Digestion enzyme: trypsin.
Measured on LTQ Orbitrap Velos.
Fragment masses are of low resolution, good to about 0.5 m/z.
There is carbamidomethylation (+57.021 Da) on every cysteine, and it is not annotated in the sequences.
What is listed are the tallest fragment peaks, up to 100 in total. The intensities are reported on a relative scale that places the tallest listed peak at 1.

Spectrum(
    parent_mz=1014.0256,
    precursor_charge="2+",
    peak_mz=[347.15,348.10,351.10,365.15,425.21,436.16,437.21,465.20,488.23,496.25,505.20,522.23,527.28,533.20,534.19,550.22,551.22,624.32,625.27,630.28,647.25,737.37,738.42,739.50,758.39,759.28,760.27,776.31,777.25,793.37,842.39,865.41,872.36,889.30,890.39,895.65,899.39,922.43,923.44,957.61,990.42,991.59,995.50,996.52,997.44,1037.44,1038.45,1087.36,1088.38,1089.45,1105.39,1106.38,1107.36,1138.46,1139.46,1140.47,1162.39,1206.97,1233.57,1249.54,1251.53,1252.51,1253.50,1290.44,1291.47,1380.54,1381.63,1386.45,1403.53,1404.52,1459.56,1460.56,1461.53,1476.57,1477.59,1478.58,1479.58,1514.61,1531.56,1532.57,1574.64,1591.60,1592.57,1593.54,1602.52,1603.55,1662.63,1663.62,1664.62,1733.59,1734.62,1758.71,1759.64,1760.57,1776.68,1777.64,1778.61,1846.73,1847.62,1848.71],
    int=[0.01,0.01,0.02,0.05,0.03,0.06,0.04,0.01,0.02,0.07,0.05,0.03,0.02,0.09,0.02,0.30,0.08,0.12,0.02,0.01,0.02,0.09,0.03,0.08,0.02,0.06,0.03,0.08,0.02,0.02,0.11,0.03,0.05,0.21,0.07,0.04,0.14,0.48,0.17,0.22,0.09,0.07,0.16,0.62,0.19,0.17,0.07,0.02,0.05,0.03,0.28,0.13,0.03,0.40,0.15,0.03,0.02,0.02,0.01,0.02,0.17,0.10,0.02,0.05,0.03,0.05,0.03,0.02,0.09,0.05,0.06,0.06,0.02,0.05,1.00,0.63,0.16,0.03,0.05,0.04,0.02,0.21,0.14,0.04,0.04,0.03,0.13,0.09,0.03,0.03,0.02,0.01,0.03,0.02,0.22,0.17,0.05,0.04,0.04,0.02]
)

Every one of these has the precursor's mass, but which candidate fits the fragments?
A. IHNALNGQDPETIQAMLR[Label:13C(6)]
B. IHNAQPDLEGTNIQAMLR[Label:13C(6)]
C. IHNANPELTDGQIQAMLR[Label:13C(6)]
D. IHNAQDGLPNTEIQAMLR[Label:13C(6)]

Best fit: C

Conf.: firm
Explained peaks: y3 (425.21), y4 (496.25), y5 (624.32), y6 (737.37), y7 (865.41), y8 (922.43), y9 (1037.44), y10 (1138.46), y11 (1251.53), y12 (1380.54), y13 (1477.59), y13(2+) (739.50), y14 (1591.60), y15 (1662.63), y16 (1776.68), y17(2+) (957.61), b3 (365.15), b4 (436.16), b5 (550.22), b6 (647.25), b7 (776.31), b8 (889.30), b9 (990.42), b10 (1105.39), b11 (1162.39), b12 (1290.44), b13 (1403.53), b14 (1531.56), b15 (1602.52), b16 (1733.59), b17 (1846.73), y11-H2O (1233.57), y13-H2O (1459.56), y13-NH3 (1460.56), y16-H2O (1758.71), b3-H2O (347.15), b5-NH3 (533.20), b7-NH3 (759.28), b8-NH3 (872.36), b10-H2O (1087.36), b10-NH3 (1088.38), b14-NH3 (1514.61), a5 (522.23), b5-NH3 isotope (534.19), b5 isotope (551.22), y5 isotope (625.27), y6 isotope (738.42), b7-NH3 isotope (760.27), b7 isotope (777.25), b8 isotope (890.39), y8 isotope (923.44), y9 isotope (1038.45), b10-NH3 isotope (1089.45), b10 isotope (1106.38), y10 isotope (1139.46), y11 isotope (1252.51), b12 isotope (1291.47), y12 isotope (1381.63), b13 isotope (1404.52), y13-NH3 isotope (1461.53), y13 isotope (1478.58), b14 isotope (1532.57), y14 isotope (1592.57), b15 isotope (1603.55), y15 isotope (1663.62), b16 isotope (1734.62), y16 isotope (1777.64), b17 isotope (1847.62)